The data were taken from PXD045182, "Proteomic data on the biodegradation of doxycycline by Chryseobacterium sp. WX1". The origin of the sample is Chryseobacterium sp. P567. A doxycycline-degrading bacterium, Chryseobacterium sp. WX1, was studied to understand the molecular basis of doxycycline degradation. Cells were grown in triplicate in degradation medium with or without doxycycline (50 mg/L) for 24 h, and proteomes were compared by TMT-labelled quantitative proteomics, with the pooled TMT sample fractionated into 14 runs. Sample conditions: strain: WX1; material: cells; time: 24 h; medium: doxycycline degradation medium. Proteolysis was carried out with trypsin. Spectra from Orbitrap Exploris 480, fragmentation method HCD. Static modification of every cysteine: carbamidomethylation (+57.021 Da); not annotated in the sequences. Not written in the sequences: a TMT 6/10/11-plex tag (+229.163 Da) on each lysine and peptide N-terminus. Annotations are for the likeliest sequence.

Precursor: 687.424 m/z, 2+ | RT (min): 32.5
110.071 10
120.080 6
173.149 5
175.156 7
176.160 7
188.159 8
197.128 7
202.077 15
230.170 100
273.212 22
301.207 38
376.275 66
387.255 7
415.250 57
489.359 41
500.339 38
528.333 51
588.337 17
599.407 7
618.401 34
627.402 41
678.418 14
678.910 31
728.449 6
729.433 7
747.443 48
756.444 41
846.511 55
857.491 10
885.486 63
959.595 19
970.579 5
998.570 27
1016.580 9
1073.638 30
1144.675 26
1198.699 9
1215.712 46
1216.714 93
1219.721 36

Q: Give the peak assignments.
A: 376.275 y1 +K, 489.359 y2 +I, 618.401 y3 +E, 747.443 y4 +E, 846.511 y5 +V, 959.595 y6 +I, 1073.638 y7 +N, 301.207 b1 +A, 415.250 b2 +N, 528.333 b3 +I, 627.402 b4 +V, 756.444 b5 +E, 885.486 b6 +E, 998.570 b7 +I, 729.433 y4-H2O, 273.212 a1, 387.255 a2, 500.339 a3, 599.407 a4, 728.449 a5, 857.491 a6, 970.579 a7, 678.418 p-H2O²⁺, 678.910 p-NH3²⁺, 230.170 cleaved tag

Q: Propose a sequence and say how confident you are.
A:
* ANIVEEIK (confidence 99%)

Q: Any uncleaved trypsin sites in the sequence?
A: It has none.

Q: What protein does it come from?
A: Polyprenyl synthetase (AOB46_02525, A0A0N0IY73, Chryseobacterium indologenes), residues 2 to 9 (not unique: other genes encoding it, 1).